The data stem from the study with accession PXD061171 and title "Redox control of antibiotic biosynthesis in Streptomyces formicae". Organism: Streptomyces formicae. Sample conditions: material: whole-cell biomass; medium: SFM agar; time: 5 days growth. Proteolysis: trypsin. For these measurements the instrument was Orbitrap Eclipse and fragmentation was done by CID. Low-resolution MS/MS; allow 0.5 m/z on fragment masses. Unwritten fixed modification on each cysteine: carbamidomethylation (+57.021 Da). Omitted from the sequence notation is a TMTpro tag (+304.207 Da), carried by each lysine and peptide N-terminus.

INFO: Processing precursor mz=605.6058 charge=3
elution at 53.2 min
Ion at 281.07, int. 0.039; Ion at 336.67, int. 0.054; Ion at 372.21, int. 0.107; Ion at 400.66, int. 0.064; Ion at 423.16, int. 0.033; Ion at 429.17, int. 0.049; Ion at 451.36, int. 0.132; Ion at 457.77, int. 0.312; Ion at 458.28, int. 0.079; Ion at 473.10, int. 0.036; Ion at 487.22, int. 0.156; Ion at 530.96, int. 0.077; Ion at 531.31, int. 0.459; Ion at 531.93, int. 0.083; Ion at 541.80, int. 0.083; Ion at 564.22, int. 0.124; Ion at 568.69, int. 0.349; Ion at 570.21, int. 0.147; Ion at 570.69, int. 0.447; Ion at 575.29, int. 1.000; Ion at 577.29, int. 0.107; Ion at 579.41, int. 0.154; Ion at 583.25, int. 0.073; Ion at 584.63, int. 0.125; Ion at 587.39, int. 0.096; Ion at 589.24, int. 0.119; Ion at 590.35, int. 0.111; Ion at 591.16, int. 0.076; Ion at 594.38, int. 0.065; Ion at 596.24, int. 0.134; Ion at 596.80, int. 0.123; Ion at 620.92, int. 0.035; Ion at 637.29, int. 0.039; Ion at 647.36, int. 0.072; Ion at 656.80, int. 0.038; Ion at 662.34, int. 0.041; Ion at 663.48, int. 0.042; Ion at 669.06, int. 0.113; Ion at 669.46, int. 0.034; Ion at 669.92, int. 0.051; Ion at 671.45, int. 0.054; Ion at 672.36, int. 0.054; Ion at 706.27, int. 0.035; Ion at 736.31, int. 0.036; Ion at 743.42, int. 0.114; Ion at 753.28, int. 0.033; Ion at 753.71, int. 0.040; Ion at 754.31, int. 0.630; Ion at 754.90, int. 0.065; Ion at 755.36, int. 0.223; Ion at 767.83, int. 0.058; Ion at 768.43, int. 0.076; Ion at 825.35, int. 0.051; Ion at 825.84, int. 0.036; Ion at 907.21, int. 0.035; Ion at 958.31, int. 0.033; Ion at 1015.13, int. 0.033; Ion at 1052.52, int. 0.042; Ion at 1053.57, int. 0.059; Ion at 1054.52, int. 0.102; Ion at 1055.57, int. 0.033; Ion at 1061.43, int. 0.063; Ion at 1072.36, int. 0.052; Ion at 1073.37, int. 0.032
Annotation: {"y2 +DF": 281.07, "y7": 754.31, "y9 +GM(+15.99)": 958.31, "y11 +GG": 1072.36, "b4": 575.29, "b6 +PA": 743.42, "b6 2+": 372.21, "b9 2+ +GGG": 457.77, "b10 +M(+15.99)": 1061.43, "b10 2+": 531.31, "b15 2+": 767.83, "b16 2+ +D": 825.35, "y7-H2O": 736.31, "b11-H2O 2+": 570.69, "y11 iso1": 1073.37}
Proposed peptide: AGAAPAGGGM(+15.99)PGGDM(+15.99)DF
Confidence: 99%
Not ruled out: none found
PTMs: oxidation on M10 and oxidation on M15 | Chemical formula: C69[13C]7H116N18[15N]2O27S2 | Theoretical neutral mass: 1813.7936 Da | Matched intensity: 46% | Bond coverage: 7 of 16 | Protein: Chaperonin GroEL (groEL, A0A291QB28) | Organism: Streptomyces formicae | Order taken from the database: A1-A4, P5-A6, P11-M15